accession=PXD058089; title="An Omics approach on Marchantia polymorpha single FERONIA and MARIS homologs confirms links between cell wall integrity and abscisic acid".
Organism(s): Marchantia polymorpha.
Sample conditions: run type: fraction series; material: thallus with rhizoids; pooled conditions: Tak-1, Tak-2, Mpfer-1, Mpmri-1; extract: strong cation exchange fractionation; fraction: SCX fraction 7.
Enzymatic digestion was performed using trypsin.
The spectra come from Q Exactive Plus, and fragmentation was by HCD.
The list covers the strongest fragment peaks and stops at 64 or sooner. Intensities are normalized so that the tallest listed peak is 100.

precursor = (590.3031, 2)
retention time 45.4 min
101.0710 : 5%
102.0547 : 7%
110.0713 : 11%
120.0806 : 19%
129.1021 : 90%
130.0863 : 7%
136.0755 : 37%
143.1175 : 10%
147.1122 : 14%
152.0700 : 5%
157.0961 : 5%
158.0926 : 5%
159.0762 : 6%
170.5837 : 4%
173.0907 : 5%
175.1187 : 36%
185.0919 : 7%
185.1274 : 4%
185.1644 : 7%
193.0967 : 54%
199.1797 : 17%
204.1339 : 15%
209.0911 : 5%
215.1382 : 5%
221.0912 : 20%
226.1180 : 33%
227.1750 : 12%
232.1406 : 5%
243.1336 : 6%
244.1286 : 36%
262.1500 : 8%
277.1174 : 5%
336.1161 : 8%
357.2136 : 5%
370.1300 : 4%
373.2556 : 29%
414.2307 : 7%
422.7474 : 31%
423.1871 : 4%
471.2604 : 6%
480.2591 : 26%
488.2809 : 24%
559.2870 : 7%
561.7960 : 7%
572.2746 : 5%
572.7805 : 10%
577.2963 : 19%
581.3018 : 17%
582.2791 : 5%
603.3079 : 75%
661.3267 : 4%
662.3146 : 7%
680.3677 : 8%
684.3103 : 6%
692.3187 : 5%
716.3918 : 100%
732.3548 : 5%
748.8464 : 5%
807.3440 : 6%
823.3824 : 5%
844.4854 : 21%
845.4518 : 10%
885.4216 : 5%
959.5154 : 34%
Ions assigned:
175.1187 → y1
373.2556 → y3
488.2809 → y4
603.3079 → y5
716.3918 → y6
844.4854 → y7
422.7474 → y7++
959.5154 → y8
480.2591 → y8++
561.7960 → y9++
221.0912 → b2
336.1161 → b3
577.2963 → b5
692.3187 → b6
807.3440 → b7
158.0926 → y1-NH3
471.2604 → y4-NH3
414.2307 → y7-NH3++
559.2870 → b5-H2O
193.0967 → a2
581.3018 → prec-H2O++
244.1286 → int. DK
357.2136 → int. DKI
136.0755 → imm. Y
Suggested sequence: GYDKIDDVVR
Confidence in the match: 99%
Modifications: none; Intensity explained: 61%; Cleavages seen: 8 of 9